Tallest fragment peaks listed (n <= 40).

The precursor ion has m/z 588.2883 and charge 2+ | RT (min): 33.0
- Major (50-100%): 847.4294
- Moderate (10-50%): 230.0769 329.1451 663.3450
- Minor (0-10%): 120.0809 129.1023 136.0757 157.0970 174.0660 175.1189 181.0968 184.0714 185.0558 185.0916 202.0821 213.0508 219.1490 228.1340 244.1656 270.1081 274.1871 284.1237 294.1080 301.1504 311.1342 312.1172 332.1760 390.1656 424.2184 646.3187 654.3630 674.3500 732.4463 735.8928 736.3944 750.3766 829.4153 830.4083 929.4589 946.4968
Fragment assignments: 175.1189: y1, 274.1871: y2, 663.3450: y5, 332.1760: y5++, 750.3766: y6, 847.4294: y7, 424.2184: y7++, 946.4968: y8, 230.0769: b2, 329.1451: b3, 646.3187: y5-NH3, 829.4153: y7-H2O, 830.4083: y7-NH3, 213.0508: b2-NH3, 311.1342: b3-H2O, 312.1172: b3-NH3, 202.0821: a2, 301.1504: a3, 157.0970: int. PS-CO, 185.0916: int. PS, 390.1656: int. PYE, 136.0757: immonium Y
Ranked matches:
1. NDVPSPYEVR, probability 99%
Chemical formula: C51H78N14O18 | Calculated mass: 1174.5619 Da | Bond coverage: 6 of 9 | From protein: Protein disulfide-isomerase A3 (PDIA3, P30101) | Position in protein: 439-448 | Taxon: Homo sapiens | Precursor neutral mass: 1174.562 Da | Stretches of unproven order: N1-D2, P6-E8

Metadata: Biological source: Homo sapiens. Acquired with HCD fragmentation.